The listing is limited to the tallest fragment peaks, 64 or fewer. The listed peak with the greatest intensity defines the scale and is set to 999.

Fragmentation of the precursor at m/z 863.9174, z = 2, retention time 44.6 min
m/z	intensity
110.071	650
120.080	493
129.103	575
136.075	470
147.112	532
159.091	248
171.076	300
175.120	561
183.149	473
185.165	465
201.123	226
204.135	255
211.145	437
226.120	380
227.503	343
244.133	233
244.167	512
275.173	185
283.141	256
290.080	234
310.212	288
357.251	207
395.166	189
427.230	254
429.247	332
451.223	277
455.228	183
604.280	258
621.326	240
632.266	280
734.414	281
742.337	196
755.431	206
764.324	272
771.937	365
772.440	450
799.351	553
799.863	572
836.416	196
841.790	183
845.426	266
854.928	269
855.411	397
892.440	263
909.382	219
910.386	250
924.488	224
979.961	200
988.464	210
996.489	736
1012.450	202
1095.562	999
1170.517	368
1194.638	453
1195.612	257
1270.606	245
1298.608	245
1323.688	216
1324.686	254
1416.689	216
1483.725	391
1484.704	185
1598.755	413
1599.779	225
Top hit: unassigned
Precursor neutral mass: 1725.820 Da

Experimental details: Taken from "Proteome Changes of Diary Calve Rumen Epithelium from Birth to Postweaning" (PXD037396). Origin (species): Bos taurus. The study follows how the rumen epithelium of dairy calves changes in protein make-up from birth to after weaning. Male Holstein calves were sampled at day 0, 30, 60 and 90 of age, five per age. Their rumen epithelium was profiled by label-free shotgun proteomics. Conditions of this sample: strain: Holstein; material: rumen epithelium. The proteins were cleaved with trypsin. Instrument and fragmentation method: Q Exactive HF, HCD.